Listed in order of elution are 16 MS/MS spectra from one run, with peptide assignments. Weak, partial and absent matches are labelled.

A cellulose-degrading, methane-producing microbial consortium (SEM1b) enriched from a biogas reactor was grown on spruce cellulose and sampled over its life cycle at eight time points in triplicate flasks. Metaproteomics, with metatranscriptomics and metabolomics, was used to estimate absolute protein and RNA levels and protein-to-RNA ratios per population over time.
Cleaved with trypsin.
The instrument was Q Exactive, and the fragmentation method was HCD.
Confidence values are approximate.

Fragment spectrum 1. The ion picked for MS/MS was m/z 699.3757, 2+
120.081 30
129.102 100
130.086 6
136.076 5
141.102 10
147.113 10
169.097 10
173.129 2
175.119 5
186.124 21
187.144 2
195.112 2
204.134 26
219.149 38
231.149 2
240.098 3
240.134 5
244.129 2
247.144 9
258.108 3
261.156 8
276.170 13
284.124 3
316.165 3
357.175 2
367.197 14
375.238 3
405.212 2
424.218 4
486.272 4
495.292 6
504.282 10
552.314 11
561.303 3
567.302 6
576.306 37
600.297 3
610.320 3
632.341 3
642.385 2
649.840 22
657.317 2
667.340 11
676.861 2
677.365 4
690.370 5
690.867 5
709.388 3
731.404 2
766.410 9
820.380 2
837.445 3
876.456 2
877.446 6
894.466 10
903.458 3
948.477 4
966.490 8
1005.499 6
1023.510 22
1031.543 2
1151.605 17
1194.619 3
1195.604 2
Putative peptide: VFKEQVD(+57.02)KYGK
Match probability: 50%
Other contenders: VFKEQVDK(+57.02)YGK (25%); another sequence or form (25%)
Positional isomers that this scan does not fully resolve.
Fragment matches (best match):
m/z 120.081: imm(F)
m/z 129.102: y1-H2O
m/z 130.086: y1-NH3
m/z 136.076: imm(Y)
m/z 147.113: y1
m/z 186.124: y2-H2O
m/z 204.134: y2
m/z 219.149: a2
m/z 240.098: int. EQ-H2O
m/z 247.144: b2
m/z 258.108: int. EQ
m/z 276.170: int. FK
m/z 357.175: int. EQV
m/z 367.197: y3
m/z 375.238: b3
m/z 405.212: int. FKE
m/z 486.272: b4-H2O
m/z 495.292: y4
m/z 504.282: b4
m/z 567.302: y9-H2O^2+
m/z 576.306: y9^2+
m/z 632.341: b5
m/z 649.840: y10^2+
m/z 667.340: y5
m/z 690.370: precursor-H2O^2+
m/z 690.867: precursor-NH3^2+
m/z 731.404: b6
m/z 766.410: y6
m/z 876.456: y7-H2O
m/z 877.446: y7-NH3
m/z 894.466: y7
m/z 903.458: b7
m/z 1005.499: y8-H2O
m/z 1023.510: y8
m/z 1031.543: b8
m/z 1151.605: y9
m/z 1194.619: b9

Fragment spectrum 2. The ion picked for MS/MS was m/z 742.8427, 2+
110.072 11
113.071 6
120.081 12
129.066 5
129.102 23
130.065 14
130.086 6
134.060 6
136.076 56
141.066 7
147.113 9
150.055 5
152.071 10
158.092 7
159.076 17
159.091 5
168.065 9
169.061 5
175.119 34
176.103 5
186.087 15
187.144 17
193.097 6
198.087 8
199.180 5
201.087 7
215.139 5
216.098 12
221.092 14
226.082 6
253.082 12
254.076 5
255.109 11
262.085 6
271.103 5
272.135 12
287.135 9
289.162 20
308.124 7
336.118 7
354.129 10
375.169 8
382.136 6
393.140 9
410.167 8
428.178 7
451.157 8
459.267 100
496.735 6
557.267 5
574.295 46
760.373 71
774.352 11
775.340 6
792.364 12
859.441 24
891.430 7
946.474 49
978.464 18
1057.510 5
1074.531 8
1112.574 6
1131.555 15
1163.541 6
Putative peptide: none found

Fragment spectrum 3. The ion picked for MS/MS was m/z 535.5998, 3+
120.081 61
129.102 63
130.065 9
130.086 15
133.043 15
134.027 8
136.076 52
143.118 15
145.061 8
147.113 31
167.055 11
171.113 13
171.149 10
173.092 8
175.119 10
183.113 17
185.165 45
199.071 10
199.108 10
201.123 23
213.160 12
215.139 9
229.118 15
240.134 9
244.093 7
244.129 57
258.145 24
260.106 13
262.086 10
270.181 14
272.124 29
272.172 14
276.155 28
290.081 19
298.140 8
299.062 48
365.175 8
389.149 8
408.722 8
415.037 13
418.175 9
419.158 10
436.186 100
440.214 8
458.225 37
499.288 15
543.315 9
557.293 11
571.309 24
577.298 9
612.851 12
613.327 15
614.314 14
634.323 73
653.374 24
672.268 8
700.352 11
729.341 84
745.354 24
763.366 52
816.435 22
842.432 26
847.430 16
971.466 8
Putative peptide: (+57.02)-DVKVDDIEVVC(+57.02)EK
Match probability: 55%
Other contenders: D(+57.02)VKVDDIEVVC(+57.02)EK (10%); another sequence or form (35%)
Positional isomers that this scan does not fully resolve.
Fragment matches (best match):
m/z 129.102: y1-H2O
m/z 130.086: y1-NH3
m/z 133.043: imm(C(cam))
m/z 145.061: a1
m/z 147.113: y1
m/z 201.123: int. DI-CO
m/z 229.118: int. DI
m/z 244.129: a2
m/z 258.145: y2-H2O
m/z 260.106: int. VC(+57.02)
m/z 262.086: int. C(+57.02)E-CO
m/z 272.124: b2
m/z 276.155: y2
m/z 290.081: int. C(+57.02)E
m/z 365.175: b6^2+
m/z 389.149: int. VC(+57.02)E
m/z 418.175: y3-H2O
m/z 419.158: y3-NH3
m/z 436.186: y3
m/z 458.225: int. KVDD
m/z 499.288: b4
m/z 614.314: b5
m/z 634.323: y5
m/z 729.341: b6
m/z 745.354: y6-H2O
m/z 763.366: y6
m/z 842.432: b7
m/z 971.466: b8

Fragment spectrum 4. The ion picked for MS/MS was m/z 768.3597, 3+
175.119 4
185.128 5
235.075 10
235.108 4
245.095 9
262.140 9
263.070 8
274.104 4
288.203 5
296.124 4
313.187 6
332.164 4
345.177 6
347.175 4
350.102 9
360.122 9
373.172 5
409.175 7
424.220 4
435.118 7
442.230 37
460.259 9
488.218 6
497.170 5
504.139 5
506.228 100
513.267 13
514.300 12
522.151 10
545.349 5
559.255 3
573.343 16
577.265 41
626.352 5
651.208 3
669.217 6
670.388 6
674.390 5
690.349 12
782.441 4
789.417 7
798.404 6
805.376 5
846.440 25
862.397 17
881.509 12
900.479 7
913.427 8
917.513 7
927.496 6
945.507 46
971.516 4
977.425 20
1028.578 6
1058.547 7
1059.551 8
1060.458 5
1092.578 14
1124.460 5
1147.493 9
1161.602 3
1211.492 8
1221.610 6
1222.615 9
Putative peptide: KAM(+15.99)IITDGVFSM(+31.99)DGDIAPMDK
Match probability: 55%
Other contenders: KAM(+15.99)IITDGVFSMDGDIAPM(+31.99)DK (30%); another sequence or form (15%)
Positional isomers that this scan does not fully resolve.
Fragment matches (best match):
m/z 262.140: y2
m/z 274.104: int. TDG
m/z 332.164: int. AM(+15.99)I
m/z 347.175: b3
m/z 373.172: int. TDGV
m/z 460.259: b4
m/z 545.349: a5
m/z 573.343: b5
m/z 674.390: b6
m/z 782.441: b8-CH4SO
m/z 789.417: b7
m/z 846.440: b8
m/z 881.509: b9-CH4SO
m/z 917.513: a9
m/z 927.496: b9-H2O
m/z 945.507: b9
m/z 1028.578: b10-CH4SO
m/z 1092.578: b10
m/z 1124.460: y10
m/z 1161.602: b11-H2O
m/z 1211.492: y11

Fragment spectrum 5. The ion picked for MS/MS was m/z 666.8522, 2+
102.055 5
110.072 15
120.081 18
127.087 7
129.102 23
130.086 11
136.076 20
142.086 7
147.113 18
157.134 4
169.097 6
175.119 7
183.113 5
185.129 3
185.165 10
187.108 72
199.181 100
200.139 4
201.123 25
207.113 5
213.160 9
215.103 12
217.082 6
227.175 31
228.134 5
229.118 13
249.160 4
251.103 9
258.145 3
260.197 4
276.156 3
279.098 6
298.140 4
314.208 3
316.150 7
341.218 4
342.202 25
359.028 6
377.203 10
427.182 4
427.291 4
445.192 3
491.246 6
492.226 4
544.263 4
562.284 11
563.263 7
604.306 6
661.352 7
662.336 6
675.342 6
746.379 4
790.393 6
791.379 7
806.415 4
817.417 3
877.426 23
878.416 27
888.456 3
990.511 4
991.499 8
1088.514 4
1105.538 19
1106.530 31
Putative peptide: LLN(+0.98)LSEVANTEK as its M+1 isotope
Match probability: 55%
Other contenders: LLN(+0.98)LSEVAN(+0.98)TEK (35%)
Deamidation and a 13C precursor both add about 1 Da.
Fragment matches (best match):
m/z 102.055: imm(E)
m/z 129.102: y1-H2O
m/z 130.086: y1-NH3
m/z 147.113: y1
m/z 199.181: a2
m/z 227.175: b2
m/z 258.145: y2-H2O
m/z 276.156: y2
m/z 298.140: int. N(+0.98)LS-H2O
m/z 314.208: a3
m/z 316.150: int. N(+0.98)LS
m/z 342.202: b3
m/z 377.203: y3
m/z 445.192: int. N(+0.98)LSE
m/z 491.246: y4
m/z 562.284: y5
m/z 661.352: y6
m/z 790.393: y7
m/z 877.426: y8
m/z 990.511: y9
m/z 1088.514: y10-NH3
m/z 1105.538: y10

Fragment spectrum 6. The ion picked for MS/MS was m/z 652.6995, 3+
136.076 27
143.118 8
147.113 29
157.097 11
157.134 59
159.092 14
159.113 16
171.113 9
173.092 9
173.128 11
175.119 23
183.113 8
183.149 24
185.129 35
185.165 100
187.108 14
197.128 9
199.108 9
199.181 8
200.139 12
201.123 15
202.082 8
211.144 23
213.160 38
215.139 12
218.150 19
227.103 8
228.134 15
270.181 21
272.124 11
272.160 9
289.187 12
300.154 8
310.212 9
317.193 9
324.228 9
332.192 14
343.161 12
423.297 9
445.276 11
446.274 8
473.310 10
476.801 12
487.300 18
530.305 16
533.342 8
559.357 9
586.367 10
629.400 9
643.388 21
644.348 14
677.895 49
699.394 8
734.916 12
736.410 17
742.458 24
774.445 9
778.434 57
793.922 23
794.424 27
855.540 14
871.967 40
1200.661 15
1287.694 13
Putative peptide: LVGVDALSPSDRLTLEAAK as its M+1 isotope
Match probability: 99%
Fragment matches:
m/z 147.113: y1
m/z 185.165: a2
m/z 200.139: y2-H2O
m/z 201.123: y2-NH3
m/z 213.160: b2
m/z 218.150: y2
m/z 270.181: b3
m/z 272.124: int. GVD
m/z 272.160: y3-NH3
m/z 289.187: y3
m/z 300.154: int. DAL
m/z 343.161: int. GVDA
m/z 644.348: y12^2+
m/z 736.410: y14^2+
m/z 793.922: y15^2+
m/z 794.424: y15^2+ isotope
m/z 871.967: y17^2+
m/z 1200.661: y11
m/z 1287.694: y12

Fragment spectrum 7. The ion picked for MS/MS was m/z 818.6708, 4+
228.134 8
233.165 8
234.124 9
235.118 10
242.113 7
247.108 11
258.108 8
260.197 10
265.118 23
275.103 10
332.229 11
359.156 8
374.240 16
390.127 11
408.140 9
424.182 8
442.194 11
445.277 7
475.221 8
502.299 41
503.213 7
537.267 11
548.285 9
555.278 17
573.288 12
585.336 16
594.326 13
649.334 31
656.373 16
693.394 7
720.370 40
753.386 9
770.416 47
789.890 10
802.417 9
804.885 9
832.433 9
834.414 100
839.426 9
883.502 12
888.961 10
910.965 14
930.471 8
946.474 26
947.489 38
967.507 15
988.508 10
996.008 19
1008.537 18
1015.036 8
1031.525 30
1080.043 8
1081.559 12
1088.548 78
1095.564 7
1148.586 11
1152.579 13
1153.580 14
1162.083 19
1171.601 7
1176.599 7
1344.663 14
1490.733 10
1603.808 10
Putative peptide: AEGTTIIENASKEPHVVDVANFLNAM(+15.99)GANIK as its M+2 isotope
Match probability: 99%
Fragment matches:
m/z 228.134: int. LN
m/z 235.118: int. PH
m/z 258.108: b3
m/z 260.197: y2
m/z 359.156: b4
m/z 374.240: y3
m/z 442.194: b5-H2O
m/z 445.277: y4
m/z 502.299: y5
m/z 548.285: int. PHVVD
m/z 555.278: b6-H2O
m/z 573.288: b6
m/z 585.336: y6-CH4SO
m/z 649.334: y6
m/z 656.373: y7-CH4SO
m/z 720.370: y7
m/z 770.416: y8-CH4SO
m/z 789.890: b15^2+
m/z 834.414: y8
m/z 839.426: b16^2+
m/z 883.502: y9-CH4SO
m/z 888.961: b17^2+
m/z 930.471: y9-NH3
m/z 946.474: b18^2+
m/z 947.489: y9
m/z 996.008: b19^2+
m/z 1031.525: b20^2+
m/z 1080.043: b21-NH3^2+
m/z 1088.548: b21^2+
m/z 1162.083: b22^2+
m/z 1344.663: b13

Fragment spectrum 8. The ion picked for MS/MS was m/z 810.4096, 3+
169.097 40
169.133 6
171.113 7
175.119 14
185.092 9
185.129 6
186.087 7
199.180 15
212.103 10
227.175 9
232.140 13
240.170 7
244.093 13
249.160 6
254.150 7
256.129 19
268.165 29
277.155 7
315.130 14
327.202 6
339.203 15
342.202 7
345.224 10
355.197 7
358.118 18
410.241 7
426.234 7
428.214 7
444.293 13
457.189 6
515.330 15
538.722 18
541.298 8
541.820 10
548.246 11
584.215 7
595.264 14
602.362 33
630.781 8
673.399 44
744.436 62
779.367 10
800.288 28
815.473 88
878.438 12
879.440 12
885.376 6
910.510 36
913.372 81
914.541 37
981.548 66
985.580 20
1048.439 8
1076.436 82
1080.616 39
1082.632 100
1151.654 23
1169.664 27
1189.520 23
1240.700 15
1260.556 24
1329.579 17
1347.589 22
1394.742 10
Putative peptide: M(+31.99)GHPESEIYLASPAVAAASAVLGR
Match probability: 85%
Other contenders: another sequence or form (15%)
Fragment matches:
m/z 169.097: int. PA
m/z 171.113: int. AV
m/z 175.119: y1
m/z 185.092: int. SP
m/z 185.129: int. LA
m/z 232.140: y2
m/z 249.160: int. IY-CO
m/z 256.129: int. ASP
m/z 268.165: int. PAV
m/z 277.155: int. IY
m/z 339.203: int. PAVA
m/z 345.224: y3
m/z 355.197: int. SPAV
m/z 358.118: b3
m/z 410.241: int. PAVAA
m/z 444.293: y4
m/z 457.189: b8^2+
m/z 515.330: y5
m/z 538.722: b9^2+
m/z 541.820: y12^2+
m/z 584.215: b5
m/z 595.264: b10^2+
m/z 602.362: y6
m/z 630.781: b11^2+
m/z 673.399: y7
m/z 744.436: y8
m/z 800.288: b7
m/z 815.473: y9
m/z 885.376: a8
m/z 913.372: b8
m/z 914.541: y10
m/z 985.580: y11
m/z 1048.439: a9
m/z 1076.436: b9
m/z 1082.632: y12
m/z 1151.654: y13-H2O
m/z 1169.664: y13
m/z 1189.520: b10
m/z 1240.700: y14
m/z 1260.556: b11
m/z 1329.579: b12-H2O
m/z 1347.589: b12

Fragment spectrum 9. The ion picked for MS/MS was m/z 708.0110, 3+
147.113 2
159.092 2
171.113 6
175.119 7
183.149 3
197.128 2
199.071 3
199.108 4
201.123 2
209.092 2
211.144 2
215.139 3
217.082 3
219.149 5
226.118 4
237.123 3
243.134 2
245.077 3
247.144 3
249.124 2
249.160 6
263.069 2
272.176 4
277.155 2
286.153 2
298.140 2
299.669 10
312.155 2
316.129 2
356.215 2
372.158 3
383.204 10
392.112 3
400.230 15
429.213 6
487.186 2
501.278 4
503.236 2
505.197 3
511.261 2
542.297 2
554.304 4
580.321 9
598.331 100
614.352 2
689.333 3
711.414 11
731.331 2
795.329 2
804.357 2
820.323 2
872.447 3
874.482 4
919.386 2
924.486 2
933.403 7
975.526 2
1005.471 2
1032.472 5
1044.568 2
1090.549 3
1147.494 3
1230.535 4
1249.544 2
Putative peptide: EYEPDWIIAMGGGSPIDAAK as its M+2 isotope
Match probability: 50%
Other contenders: another sequence or form (50%)
Fragment matches:
m/z 147.113: y1
m/z 159.092: imm(W)
m/z 201.123: y2-NH3
m/z 614.352: y6
m/z 820.323: b6
m/z 872.447: y10
m/z 933.403: b7
m/z 1230.535: b10-H2O

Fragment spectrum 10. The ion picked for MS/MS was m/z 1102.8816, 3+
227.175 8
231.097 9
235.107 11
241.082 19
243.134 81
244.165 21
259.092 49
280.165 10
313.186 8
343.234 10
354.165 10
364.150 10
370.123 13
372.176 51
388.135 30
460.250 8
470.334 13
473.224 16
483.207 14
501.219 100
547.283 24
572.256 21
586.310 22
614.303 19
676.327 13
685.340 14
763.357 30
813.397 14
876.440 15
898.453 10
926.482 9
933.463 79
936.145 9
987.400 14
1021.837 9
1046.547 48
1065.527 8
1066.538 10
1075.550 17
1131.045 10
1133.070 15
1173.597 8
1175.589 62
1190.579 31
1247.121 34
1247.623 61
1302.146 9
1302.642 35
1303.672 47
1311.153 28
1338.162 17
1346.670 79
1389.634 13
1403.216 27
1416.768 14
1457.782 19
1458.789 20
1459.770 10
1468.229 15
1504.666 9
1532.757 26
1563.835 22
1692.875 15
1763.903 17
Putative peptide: IEEEIAQLDDEEKAEFLKELGLSESGLDR as its M+1 isotope
Match probability: 99%
Fragment matches:
m/z 231.097: int. EE-CO
m/z 241.082: int. EE-H2O
m/z 243.134: b2
m/z 259.092: int. EE
m/z 313.186: int. IAQ
m/z 354.165: b3-H2O
m/z 370.123: int. EEE-H2O
m/z 372.176: b3
m/z 388.135: int. EEE
m/z 460.250: y4
m/z 473.224: a4
m/z 483.207: b4-H2O
m/z 501.219: b4
m/z 547.283: y5
m/z 586.310: a5
m/z 614.303: b5
m/z 676.327: y6
m/z 685.340: b6
m/z 763.357: y7
m/z 813.397: b7
m/z 876.440: y8
m/z 926.482: b8
m/z 933.463: y9
m/z 1021.837: y27^3+
m/z 1046.547: y10
m/z 1066.538: y19-H2O^2+
m/z 1075.550: y19^2+
m/z 1133.070: y20^2+
m/z 1175.589: y11
m/z 1190.579: y21^2+
m/z 1247.121: y22^2+
m/z 1247.623: y22^2+ isotope
m/z 1302.146: y23-H2O^2+
m/z 1302.642: y23-NH3^2+
m/z 1311.153: y23^2+
m/z 1338.162: y24-NH3^2+
m/z 1346.670: y24^2+
m/z 1403.216: y25^2+
m/z 1416.768: y13
m/z 1563.835: y14
m/z 1692.875: y15
m/z 1763.903: y16

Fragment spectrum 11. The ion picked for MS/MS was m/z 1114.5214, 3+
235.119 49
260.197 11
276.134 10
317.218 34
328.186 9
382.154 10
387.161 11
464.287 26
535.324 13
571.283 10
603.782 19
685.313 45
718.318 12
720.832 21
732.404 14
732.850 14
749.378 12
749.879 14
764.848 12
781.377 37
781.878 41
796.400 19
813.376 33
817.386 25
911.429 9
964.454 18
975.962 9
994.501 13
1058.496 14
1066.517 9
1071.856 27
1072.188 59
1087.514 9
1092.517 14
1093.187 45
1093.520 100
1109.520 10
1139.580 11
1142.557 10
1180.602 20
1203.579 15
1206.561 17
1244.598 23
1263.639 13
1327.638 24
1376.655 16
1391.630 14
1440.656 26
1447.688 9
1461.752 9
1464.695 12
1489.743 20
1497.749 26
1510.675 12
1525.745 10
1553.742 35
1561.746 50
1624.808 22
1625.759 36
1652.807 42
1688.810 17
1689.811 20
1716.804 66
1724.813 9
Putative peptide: DRDIAM(+15.99)VFQNYALYPHMSVFDNM(+31.99)AFGLK
Match probability: 45%
Other contenders: DRDIAM(+15.99)VFQNYALYPHM(+31.99)SVFDNMAFGLK (40%); another sequence or form (15%)
Positional isomers that this scan does not fully resolve.
Fragment matches (best match):
m/z 260.197: y2
m/z 276.134: int. AFG
m/z 317.218: y3
m/z 387.161: b3
m/z 464.287: y4
m/z 535.324: y5
m/z 571.283: b5
m/z 603.782: b10^2+
m/z 685.313: b11^2+
m/z 718.318: b6
m/z 720.832: b12^2+
m/z 764.848: y13^2+
m/z 813.376: y14^2+
m/z 817.386: b7
m/z 964.454: b8
m/z 975.962: b16^2+
m/z 1092.517: b9
m/z 1093.187: precursor-CH4SO^3+
m/z 1093.520: precursor-CH4SO^3+ isotope
m/z 1142.557: b10-CH4SO
m/z 1206.561: b10
m/z 1376.655: b12-CH4SO
m/z 1391.630: y12
m/z 1440.656: b12
m/z 1489.743: b13-CH4SO
m/z 1510.675: y13-H2O
m/z 1525.745: a13
m/z 1553.742: b13
m/z 1652.807: b14-CH4SO
m/z 1688.810: a14
m/z 1689.811: a14 isotope
m/z 1716.804: b14

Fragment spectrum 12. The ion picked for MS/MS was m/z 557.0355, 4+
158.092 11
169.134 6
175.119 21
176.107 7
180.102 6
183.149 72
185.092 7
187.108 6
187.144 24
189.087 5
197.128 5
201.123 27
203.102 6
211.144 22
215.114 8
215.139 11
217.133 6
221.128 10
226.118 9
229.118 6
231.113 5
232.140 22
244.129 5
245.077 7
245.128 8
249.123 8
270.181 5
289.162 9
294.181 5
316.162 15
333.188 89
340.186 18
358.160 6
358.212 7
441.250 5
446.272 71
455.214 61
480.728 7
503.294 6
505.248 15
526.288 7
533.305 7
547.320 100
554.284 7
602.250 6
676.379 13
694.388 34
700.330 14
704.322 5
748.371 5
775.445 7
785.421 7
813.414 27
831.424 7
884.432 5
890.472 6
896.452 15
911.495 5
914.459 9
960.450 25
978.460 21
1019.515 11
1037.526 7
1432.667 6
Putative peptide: unknown

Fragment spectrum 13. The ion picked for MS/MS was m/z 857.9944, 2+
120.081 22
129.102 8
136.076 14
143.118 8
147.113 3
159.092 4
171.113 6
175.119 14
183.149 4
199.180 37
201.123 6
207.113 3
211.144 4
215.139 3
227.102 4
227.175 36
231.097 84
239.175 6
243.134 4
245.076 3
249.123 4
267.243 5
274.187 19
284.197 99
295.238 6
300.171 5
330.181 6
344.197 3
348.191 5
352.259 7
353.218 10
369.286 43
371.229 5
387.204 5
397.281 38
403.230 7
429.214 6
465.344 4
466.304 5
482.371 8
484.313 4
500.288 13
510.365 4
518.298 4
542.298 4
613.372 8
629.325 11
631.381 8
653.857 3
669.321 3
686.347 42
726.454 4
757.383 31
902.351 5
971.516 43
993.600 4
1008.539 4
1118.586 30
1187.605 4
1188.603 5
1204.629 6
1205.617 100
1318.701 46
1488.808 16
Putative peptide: LLGLISFLTAGPQ(+0.98)EVR
Match probability: 98%
Fragment matches:
m/z 120.081: imm(F)
m/z 143.118: int. LG-CO
m/z 171.113: int. LG
m/z 175.119: y1
m/z 199.180: a2
m/z 201.123: int. IS
m/z 215.139: int. LT
m/z 227.102: int. PQ(+0.98)
m/z 227.175: b2
m/z 274.187: y2
m/z 284.197: b3
m/z 330.181: int. ISF-H2O
m/z 348.191: int. ISF
m/z 369.286: a4
m/z 371.229: int. GLIS
m/z 397.281: b4
m/z 403.230: y3
m/z 482.371: a5
m/z 510.365: b5
m/z 629.325: y5
m/z 669.321: y6-NH3
m/z 686.347: y6
m/z 726.454: b7-H2O
m/z 757.383: y7
m/z 971.516: y9
m/z 1118.586: y10
m/z 1187.605: y11-H2O
m/z 1188.603: y11-H2O isotope
m/z 1205.617: y11
m/z 1318.701: y12
m/z 1488.808: y14

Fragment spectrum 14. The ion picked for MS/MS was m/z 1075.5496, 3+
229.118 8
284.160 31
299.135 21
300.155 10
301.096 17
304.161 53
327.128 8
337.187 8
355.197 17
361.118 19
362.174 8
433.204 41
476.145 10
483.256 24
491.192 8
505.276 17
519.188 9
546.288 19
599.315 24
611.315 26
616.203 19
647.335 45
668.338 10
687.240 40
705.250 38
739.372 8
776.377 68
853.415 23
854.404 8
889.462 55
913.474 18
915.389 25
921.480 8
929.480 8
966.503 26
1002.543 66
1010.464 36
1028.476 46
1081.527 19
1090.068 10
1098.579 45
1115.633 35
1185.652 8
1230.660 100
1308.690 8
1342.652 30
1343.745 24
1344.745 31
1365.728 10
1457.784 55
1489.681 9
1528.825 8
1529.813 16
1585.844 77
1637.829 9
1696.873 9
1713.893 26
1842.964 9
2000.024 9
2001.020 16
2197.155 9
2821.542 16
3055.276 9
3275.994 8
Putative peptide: GTC(+57.02)AEDAPIIPVSAQQGANIDILIETIEER as its M+1 isotope
Match probability: 99%
Fragment matches:
m/z 229.118: int. ID
m/z 284.160: int. PVS
m/z 301.096: b3-H2O
m/z 304.161: y2
m/z 355.197: int. PVSA
m/z 361.118: int. C(+57.02)AE
m/z 433.204: y3
m/z 476.145: int. C(+57.02)AED
m/z 483.256: int. PVSAQ
m/z 491.192: a5
m/z 519.188: b5
m/z 546.288: y4
m/z 611.315: int. PVSAQQ
m/z 616.203: b6-H2O
m/z 647.335: y5
m/z 687.240: b7-H2O
m/z 705.250: b7
m/z 776.377: y6
m/z 889.462: y7
m/z 915.389: b9
m/z 921.480: y16^2+
m/z 1002.543: y8
m/z 1010.464: b10-H2O
m/z 1028.476: b10
m/z 1090.068: y20-NH3^2+
m/z 1098.579: y20^2+
m/z 1115.633: y9
m/z 1230.660: y10
m/z 1343.745: y11
m/z 1344.745: y11 isotope
m/z 1457.784: y12
m/z 1528.825: y13
m/z 1585.844: y14
m/z 1696.873: y15-NH3
m/z 1713.893: y15
m/z 2000.024: y18
m/z 2001.020: y18 isotope

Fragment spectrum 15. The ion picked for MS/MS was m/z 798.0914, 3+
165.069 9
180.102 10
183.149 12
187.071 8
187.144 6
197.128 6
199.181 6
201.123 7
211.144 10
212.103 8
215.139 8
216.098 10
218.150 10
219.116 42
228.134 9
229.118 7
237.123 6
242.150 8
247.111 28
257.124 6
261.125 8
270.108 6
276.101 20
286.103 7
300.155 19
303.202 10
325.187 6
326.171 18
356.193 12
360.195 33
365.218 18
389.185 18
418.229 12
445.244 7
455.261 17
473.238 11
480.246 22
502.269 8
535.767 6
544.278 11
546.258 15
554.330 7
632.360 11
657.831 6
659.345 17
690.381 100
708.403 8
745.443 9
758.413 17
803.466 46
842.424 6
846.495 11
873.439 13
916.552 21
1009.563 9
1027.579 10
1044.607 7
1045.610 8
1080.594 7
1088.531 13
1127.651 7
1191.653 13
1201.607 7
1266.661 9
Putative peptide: M(+15.99)VIGELIDSQ(+0.98)IMQLLPIDFAK as its M+1 isotope
Match probability: 80%
Other contenders: M(+15.99)VIGELIDSQIMQ(+0.98)LLPIDFAK as its M+1 isotope (5%)
Fragment matches (best match):
m/z 183.149: int. LP-CO
m/z 187.071: int. GE
m/z 201.123: y2-NH3
m/z 211.144: int. LP
m/z 218.150: y2
m/z 219.116: a2
m/z 229.118: int. ID
m/z 242.150: int. QL
m/z 247.111: b2
m/z 300.155: int. IGE
m/z 326.171: int. PID
m/z 360.195: b3
m/z 365.218: y3
m/z 473.238: int. PIDF
m/z 480.246: y4
m/z 544.278: int. PIDFA
m/z 546.258: b5
m/z 659.345: b6
m/z 690.381: y6
m/z 803.466: y7
m/z 916.552: y8
m/z 1027.579: y9-NH3
m/z 1044.607: y9
m/z 1045.610: y9 isotope

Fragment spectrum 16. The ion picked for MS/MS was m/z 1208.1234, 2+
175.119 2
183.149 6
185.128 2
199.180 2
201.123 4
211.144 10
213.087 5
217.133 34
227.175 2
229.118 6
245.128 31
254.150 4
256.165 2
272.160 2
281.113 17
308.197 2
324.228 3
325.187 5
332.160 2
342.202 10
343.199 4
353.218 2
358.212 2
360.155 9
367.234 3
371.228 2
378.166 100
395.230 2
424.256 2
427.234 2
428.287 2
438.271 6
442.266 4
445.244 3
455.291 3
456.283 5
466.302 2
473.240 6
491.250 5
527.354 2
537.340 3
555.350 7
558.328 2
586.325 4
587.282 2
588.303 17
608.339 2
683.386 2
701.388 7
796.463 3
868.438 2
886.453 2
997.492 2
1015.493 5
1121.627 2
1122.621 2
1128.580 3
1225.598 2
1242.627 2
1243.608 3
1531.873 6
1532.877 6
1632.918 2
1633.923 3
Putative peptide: AIASLVSDEELNPDFILPLPFD
Match probability: 99%
Fragment matches:
m/z 183.149: int. LP-CO
m/z 185.128: b2
m/z 199.180: int. IL-CO
m/z 201.123: int. SL
m/z 211.144: int. LP
m/z 213.087: int. PD
m/z 217.133: int. PF-CO
m/z 227.175: int. IL
m/z 245.128: int. PF
m/z 254.150: int. IAS-H2O
m/z 256.165: b3
m/z 272.160: int. IAS
m/z 281.113: y2
m/z 308.197: int. PLP
m/z 324.228: int. ILP
m/z 325.187: b4-H2O
m/z 343.199: b4
m/z 358.212: int. LPF
m/z 360.155: y3-H2O
m/z 371.228: int. ASLV
m/z 378.166: y3
m/z 428.287: a5
m/z 438.271: b5-H2O
m/z 456.283: b5
m/z 473.240: y4-H2O
m/z 491.250: y4
m/z 527.354: a6
m/z 537.340: b6-H2O
m/z 555.350: b6
m/z 586.325: int. PDFIL
m/z 588.303: y5
m/z 701.388: y6
m/z 796.463: y7-H2O
m/z 868.438: b9-H2O
m/z 886.453: b9
m/z 997.492: b10-H2O
m/z 1015.493: b10
m/z 1128.580: b11
m/z 1225.598: b12-NH3
m/z 1242.627: b12